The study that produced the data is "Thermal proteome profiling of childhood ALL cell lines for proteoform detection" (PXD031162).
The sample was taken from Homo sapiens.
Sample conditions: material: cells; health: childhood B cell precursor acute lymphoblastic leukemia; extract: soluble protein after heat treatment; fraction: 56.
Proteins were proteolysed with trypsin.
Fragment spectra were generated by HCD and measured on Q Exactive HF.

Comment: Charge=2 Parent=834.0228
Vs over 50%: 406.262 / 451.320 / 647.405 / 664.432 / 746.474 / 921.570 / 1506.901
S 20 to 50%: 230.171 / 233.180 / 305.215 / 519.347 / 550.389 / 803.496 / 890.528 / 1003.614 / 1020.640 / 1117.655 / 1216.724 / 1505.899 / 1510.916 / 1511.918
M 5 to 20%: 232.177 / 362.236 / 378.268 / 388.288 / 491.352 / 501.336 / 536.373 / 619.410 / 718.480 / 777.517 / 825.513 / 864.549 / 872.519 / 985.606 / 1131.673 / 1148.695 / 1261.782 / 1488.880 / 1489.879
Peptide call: [TMTpro]-TLQVGSLNVK[TMTpro] (confident, 99%)
Modified residues: a TMTpro tag on the N-terminus and a TMTpro tag on K10
Chemical formula: C62[13C]14H133N15[15N]4O21
Share of listed intensity explained: 77%
Bonds covered: 9 of 9
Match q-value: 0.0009
Organism: Homo sapiens
Order taken from the database: none
Peak identities: cleaved tag 305.215, a1 378.268, b1 406.262, y1 451.320, a2 491.352, b2-H2O 501.336, b2 519.347, y2 550.389, a3 619.410, b3 647.405, y3 664.432, a4 718.480, b4 746.474, y4 777.517, b5 803.496, precursor-NH3++ 825.513, y5 864.549, b6-H2O 872.519, b6 890.528, y6 921.570, b7-H2O 985.606, b7 1003.614, y7 1020.640, b8 1117.655, y8-NH3 1131.673, y8 1148.695, b9 1216.724, y9 1261.782